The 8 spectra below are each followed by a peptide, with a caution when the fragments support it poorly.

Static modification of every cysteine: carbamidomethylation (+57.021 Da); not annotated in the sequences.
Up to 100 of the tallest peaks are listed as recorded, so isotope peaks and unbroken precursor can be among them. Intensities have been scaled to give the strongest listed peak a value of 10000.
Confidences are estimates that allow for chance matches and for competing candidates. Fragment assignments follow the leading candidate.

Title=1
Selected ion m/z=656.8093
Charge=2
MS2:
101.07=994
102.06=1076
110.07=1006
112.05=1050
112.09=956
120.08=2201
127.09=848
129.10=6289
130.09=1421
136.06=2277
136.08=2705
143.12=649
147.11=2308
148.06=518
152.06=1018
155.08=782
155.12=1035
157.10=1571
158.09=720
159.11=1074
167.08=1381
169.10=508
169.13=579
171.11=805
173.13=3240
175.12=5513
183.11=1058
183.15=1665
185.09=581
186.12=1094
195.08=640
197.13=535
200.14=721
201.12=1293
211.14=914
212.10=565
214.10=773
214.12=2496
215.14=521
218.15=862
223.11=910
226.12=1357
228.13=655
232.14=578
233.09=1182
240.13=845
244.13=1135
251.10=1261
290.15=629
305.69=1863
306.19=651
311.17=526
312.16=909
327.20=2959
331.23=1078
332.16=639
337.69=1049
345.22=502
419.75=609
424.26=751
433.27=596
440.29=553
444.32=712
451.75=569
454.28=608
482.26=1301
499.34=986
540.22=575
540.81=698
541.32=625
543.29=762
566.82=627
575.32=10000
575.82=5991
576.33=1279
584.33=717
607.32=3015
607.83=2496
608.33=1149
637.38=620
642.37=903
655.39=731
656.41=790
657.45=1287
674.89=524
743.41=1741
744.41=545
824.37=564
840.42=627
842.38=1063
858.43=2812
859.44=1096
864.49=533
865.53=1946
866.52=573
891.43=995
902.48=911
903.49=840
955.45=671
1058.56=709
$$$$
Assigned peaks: y(1) +R 175.12; y(2) +G 232.14; y(3) +L 345.22; b(2) +GV 157.10; b(3) +S 244.13; y(1)-NH3 158.09; y(5)-H3PO4 543.29; y(6)-H3PO4 642.37; y(7)-H3PO4 743.41; y(8)-H3PO4 858.43; y(10)-H3PO4 1058.56; b(3)-H2O 226.12; a(2) 129.10; immonium E 102.06; immonium R-NH3 112.09; y(7)-H3PO4 iso1 744.41; y(8)-H3PO4 iso1 859.44
Sequence: GVSIDTVS(ph)ELGR
Assignment confidence: 95%
Next best: GVSIDT(ph)VSELGR [5%]
Too few site-determining ions to place the modification firmly.
PTMs: phosphorylation on S8; Formula: C51H90N15O23P; Precursor error: -2.4 ppm; Precursor neutral mass: 1311.604 Da

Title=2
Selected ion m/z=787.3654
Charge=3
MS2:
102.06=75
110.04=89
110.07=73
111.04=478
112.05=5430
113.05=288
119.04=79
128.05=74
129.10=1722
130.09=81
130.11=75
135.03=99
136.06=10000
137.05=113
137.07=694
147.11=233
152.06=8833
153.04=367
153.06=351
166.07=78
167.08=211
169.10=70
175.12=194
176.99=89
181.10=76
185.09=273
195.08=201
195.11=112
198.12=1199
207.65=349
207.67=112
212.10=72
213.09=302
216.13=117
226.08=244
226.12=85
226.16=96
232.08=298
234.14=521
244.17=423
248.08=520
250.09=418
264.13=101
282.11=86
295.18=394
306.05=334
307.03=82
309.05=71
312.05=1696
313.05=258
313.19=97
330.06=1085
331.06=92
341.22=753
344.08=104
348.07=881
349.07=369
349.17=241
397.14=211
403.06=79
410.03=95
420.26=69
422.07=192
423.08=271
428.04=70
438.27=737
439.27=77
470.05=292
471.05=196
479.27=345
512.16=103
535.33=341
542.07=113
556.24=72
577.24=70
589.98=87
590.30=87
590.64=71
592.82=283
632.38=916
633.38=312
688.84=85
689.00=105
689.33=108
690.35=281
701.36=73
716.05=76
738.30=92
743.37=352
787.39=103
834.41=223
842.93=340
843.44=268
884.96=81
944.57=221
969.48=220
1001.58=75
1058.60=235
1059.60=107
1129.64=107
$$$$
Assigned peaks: no assignments
Sequence: not identified
Precursor neutral mass: 2359.074 Da

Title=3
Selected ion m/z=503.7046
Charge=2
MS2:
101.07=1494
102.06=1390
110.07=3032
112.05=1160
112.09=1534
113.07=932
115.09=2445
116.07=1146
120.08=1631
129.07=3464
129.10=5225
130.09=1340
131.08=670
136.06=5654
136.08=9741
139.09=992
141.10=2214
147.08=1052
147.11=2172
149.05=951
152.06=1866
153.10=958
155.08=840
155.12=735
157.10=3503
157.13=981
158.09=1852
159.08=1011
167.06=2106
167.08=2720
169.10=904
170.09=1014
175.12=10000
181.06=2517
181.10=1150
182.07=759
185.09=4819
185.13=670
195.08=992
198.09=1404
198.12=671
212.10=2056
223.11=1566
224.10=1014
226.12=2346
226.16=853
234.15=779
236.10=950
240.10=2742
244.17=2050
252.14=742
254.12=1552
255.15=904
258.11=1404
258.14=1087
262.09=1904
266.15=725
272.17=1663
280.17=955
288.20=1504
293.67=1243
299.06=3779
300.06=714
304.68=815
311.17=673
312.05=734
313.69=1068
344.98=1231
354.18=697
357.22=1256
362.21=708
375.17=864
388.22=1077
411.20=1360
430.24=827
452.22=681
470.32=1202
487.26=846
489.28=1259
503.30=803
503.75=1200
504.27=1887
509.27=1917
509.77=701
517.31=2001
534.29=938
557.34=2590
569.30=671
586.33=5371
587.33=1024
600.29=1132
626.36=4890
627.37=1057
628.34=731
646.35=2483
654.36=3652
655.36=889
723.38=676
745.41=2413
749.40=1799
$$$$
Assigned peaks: no assignments
Sequence: unassigned
Precursor neutral mass: 1005.395 Da

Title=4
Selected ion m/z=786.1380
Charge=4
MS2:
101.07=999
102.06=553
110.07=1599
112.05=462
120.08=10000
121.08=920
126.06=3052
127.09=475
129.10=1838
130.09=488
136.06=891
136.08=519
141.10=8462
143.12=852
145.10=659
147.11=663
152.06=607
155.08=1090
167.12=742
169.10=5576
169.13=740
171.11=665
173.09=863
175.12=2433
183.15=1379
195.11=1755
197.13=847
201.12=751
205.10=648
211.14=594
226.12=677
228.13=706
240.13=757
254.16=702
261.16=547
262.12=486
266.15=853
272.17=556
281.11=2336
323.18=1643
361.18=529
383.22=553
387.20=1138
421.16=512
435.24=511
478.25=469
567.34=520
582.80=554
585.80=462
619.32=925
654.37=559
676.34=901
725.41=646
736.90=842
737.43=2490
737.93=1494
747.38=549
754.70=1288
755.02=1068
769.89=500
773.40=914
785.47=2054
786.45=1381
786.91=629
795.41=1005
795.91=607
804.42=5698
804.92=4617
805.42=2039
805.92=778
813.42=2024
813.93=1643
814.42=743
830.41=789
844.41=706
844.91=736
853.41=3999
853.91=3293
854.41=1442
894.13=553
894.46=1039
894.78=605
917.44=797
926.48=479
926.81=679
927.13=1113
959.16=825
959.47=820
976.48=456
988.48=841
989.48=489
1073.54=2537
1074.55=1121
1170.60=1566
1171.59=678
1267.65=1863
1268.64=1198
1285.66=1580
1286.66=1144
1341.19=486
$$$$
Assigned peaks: no assignments
Sequence: not identified
Precursor neutral mass: 3140.523 Da

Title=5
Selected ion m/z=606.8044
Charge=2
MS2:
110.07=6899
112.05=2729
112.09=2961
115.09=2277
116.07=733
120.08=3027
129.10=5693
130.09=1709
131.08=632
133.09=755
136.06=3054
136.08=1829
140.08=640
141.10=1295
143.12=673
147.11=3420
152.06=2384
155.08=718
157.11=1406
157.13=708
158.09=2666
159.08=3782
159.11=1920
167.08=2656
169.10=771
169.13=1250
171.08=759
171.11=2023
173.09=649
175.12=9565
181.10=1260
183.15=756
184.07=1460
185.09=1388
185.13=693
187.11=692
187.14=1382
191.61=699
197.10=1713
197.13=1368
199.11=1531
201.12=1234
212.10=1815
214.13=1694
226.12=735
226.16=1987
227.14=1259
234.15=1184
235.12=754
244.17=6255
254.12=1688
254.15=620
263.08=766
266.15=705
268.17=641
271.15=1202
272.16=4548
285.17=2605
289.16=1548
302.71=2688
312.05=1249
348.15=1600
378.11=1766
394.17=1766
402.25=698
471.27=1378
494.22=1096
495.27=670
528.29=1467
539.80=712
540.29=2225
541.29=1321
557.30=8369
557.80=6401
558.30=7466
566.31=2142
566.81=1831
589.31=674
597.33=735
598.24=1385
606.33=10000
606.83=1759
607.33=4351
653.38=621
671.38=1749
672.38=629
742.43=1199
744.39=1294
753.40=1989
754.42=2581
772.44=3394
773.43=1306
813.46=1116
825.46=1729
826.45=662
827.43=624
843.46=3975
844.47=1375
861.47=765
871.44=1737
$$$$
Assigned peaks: y(1) +R 175.12; y(3) +GG 289.16; y(4) +I 402.25; b(2) +TG 159.08; b(3) +L 272.16; y(1)-H2O 157.11; y(1)-NH3 158.09; y(2)-H2O 214.13; y(3)-H2O 271.15; y(5)-H3PO4 471.27; y(7)-H3PO4 671.38; y(8)-H3PO4 772.44; y(9)-H3PO4 843.46; b(3)-H2O 254.15; a(2) 131.08; a(3) 244.17; immonium R-NH3 112.09; y(7)-H3PO4 iso1 672.38; y(8)-H3PO4 iso1 773.43; y(9)-H3PO4 iso1 844.47
Sequence: TGLATLSS(ph)IGGR
Assignment confidence: 80%
Next best: TGLATLS(ph)SIGGR [20%]
Too few site-determining ions to place the modification firmly.
Precursor neutral mass: 1211.594 Da

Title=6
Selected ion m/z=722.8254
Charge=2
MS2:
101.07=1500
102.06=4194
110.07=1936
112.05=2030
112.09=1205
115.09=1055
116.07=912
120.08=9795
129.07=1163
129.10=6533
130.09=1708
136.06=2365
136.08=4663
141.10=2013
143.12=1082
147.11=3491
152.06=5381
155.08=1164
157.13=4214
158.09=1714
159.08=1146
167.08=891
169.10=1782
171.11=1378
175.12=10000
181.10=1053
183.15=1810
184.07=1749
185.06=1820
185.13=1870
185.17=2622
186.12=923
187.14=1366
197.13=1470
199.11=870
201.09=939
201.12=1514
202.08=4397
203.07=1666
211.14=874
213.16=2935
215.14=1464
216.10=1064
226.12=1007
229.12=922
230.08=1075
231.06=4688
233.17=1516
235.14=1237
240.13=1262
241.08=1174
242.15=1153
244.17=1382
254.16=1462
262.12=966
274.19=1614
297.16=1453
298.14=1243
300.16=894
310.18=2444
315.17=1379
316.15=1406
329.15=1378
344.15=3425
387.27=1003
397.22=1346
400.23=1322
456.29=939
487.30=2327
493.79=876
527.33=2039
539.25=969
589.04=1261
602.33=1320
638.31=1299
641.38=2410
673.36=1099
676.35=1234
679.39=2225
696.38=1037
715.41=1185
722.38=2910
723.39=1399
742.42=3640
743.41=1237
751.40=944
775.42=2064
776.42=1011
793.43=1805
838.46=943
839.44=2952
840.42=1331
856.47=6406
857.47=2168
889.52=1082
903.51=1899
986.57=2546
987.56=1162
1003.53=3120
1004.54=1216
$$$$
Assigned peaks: y(1) +R 175.12; y(2) +V 274.19; y(3) +I 387.27; b(2) +DD 231.06; b(3) +L 344.15; y(1)-NH3 158.09; y(4)-H3PO4 456.29; y(5)-H3PO4 527.33; y(6)-H3PO4 641.38; y(7)-H3PO4 742.42; y(8)-H3PO4 856.47; y(9)-H3PO4 1003.53; a(2) 203.07; a(3) 316.15; immonium R-NH3 112.09; immonium F 120.08; y(7)-H3PO4 iso1 743.41; y(8)-H3PO4 iso1 857.47; y(9)-H3PO4 iso1 1004.54
Sequence: DDLFNTNAS(ph)IVR
Assignment confidence: 99%
Next best: none close
PTMs: phosphorylation on S9; Formula: C58H94N17O24P; Precursor error: -2.3 ppm; Precursor neutral mass: 1443.636 Da

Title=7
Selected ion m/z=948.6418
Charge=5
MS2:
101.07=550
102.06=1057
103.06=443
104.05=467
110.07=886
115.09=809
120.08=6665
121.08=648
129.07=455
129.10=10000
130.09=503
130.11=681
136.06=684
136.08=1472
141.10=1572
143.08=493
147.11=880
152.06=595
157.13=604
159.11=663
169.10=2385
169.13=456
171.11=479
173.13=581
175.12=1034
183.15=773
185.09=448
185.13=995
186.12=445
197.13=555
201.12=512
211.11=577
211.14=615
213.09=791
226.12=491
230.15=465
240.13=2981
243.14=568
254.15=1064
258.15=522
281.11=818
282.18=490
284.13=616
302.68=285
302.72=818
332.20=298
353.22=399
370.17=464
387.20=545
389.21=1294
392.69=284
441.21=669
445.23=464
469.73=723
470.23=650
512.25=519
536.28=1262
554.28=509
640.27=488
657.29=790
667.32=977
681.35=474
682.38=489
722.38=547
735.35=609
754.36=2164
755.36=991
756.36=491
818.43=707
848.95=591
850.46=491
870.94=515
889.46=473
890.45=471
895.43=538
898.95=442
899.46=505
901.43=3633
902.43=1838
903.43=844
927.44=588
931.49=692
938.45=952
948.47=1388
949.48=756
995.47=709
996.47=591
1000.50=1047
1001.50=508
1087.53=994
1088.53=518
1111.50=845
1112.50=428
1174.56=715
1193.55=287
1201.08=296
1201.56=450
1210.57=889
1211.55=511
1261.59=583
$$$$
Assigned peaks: no assignments
Sequence: unidentified
Precursor neutral mass: 4738.173 Da

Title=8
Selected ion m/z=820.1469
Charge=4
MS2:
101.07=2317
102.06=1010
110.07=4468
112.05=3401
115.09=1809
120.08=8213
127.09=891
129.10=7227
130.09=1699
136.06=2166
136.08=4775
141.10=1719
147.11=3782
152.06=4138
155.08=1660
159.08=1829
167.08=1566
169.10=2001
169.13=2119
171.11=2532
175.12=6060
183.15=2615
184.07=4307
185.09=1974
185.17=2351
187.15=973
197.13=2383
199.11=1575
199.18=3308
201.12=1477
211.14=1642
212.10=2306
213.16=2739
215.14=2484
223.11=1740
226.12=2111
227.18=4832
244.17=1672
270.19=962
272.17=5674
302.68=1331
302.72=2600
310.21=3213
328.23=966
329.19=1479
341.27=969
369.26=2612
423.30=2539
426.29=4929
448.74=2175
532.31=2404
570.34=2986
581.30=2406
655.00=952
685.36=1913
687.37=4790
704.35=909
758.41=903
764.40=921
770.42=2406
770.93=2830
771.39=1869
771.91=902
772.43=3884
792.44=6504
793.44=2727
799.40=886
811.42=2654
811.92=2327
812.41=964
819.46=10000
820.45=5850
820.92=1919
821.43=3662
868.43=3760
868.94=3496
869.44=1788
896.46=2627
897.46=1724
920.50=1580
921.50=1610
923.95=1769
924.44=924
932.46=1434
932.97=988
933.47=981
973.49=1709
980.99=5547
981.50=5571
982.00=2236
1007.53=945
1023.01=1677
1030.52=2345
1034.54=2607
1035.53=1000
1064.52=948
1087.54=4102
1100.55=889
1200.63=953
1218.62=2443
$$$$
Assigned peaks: no assignments
Sequence: unassigned
Precursor neutral mass: 3276.558 Da

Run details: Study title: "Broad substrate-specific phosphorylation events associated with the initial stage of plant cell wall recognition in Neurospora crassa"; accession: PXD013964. The sample originates from Neurospora crassa. Recorded on Q Exactive.